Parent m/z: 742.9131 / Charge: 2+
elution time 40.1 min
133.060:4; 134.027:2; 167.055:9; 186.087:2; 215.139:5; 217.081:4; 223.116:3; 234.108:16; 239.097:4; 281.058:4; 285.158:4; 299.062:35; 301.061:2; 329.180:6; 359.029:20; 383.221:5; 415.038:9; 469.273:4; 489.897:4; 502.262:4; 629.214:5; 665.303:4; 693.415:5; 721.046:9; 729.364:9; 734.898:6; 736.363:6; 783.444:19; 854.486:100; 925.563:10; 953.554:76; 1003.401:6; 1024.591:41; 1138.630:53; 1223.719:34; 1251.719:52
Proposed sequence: RVQNATLAVANITN (prob. 0.99)
Modified residues: none
Chemical formula: C62H109N21O21
Calculated mass: 1483.8107 Da
Mass error: +0.6 ppm
Bond coverage: 7 of 13
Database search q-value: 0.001
Source protein: Stomatin (STOM, P27105)
Location: 125-138
Measured neutral mass: 1483.812 Da
Order not shown by the fragments: R1-L7
Interpreted peaks:
133.060:4 = y1; 134.027:2 = n/a; 167.055:9 = n/a; 186.087:2 = internal NA; 215.139:5 = internal TL; 217.081:4 = y2-NH3; 223.116:3 = n/a; 234.108:16 = y2; 239.097:4 = n/a; 281.058:4 = n/a; 285.158:4 = internal VAN; 299.062:35 = n/a; 301.061:2 = n/a; 329.180:6 = y3-H2O; 359.029:20 = n/a; 383.221:5 = b7-H2O++; 415.038:9 = n/a; 469.273:4 = n/a; 489.897:4 = n/a; 502.262:4 = n/a; 629.214:5 = n/a; 665.303:4 = n/a; 693.415:5 = n/a; 721.046:9 = n/a; 729.364:9 = n/a; 734.898:6 = n/a; 736.363:6 = n/a; 783.444:19 = b7; 854.486:100 = b8; 925.563:10 = a9; 953.554:76 = b9; 1003.401:6 = n/a; 1024.591:41 = b10; 1138.630:53 = b11; 1223.719:34 = a12; 1251.719:52 = b12

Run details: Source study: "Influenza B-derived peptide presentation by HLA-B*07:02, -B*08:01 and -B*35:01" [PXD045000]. This sample is of Homo sapiens origin. Protease treatment was omitted before the peptides were measured. MS instrument: Q Exactive.